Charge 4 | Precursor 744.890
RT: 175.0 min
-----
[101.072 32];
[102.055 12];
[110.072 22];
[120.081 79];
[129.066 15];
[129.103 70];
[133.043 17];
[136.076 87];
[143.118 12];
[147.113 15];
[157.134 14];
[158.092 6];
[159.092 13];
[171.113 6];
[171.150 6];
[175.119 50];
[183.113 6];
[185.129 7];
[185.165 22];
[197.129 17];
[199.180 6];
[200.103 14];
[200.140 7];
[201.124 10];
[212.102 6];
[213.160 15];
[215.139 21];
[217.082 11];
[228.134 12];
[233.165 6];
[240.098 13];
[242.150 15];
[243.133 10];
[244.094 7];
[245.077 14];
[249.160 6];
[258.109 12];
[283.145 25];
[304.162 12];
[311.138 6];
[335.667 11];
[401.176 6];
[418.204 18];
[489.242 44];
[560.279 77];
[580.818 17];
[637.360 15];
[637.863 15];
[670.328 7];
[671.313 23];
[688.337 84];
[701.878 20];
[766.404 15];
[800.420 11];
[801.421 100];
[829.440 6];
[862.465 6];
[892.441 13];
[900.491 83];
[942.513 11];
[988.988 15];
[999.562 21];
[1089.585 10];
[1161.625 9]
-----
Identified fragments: 175.119 (y1 +R), 304.162 (y2 +E), 418.204 (y3 +N), 489.242 (y4 +A), 560.279 (y5 +A), 688.337 (y6 +Q), 801.421 (y7 +L), 900.491 (y8 +V), 999.562 (y9 +V), 829.440 (b8), 1089.585 (b10 +LF), 580.818 (b11++ +A), 637.360 (b12++ +L), 701.878 (b13++ +E), 988.988 (b18++), 158.092 (y1-NH3), 401.176 (y3-NH3), 670.328 (y6-H2O), 671.313 (y6-NH3), 335.667 (y6-H2O++), 800.420 (b15-H2O++), 157.134 (int AL-CO), 185.129 (int AL), 185.165 (int VL-CO), 200.103 (int AQ), 200.140 (int QV-CO), 213.160 (int VL), 215.139 (int EL-CO), 217.082 (int DE-CO), 228.134 (int QV), 240.098 (int EQ-H2O), 242.150 (int LQ), 243.133 (int EL), 244.094 (int NE), 245.077 (int DE), 258.109 (int EQ), 101.072 (immonium Q), 102.055 (immonium E), 120.081 (immonium F), 133.043 (immonium C(cam)), 637.863 (b12++ isotope)
Sequence: ATKVGKDELFALEQSC[Carbamidomethyl]AQVVLQAANER at M+1
Match probability: 90%
Alternatives: none found
PTMs: carbamidomethylation on C16 | Molecular formula: C127H211N37O43S | Calculated monoisotopic mass: 2974.5182 Da | Share of listed intensity explained: 72% | Backbone bonds with an ion: 14 of 26 | Observed mass: 2975.531 Da (M+1 peak)

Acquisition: Species of origin: Homo sapiens. Recorded for this sample: material: fibroblast cells; treatment: interleukin 1-beta; extract: nuclear protein fraction; method: data-dependent LC-MS/MS, Q Exactive, label-free. The enzyme used for digestion was trypsin. Ion dissociation was performed by HCD.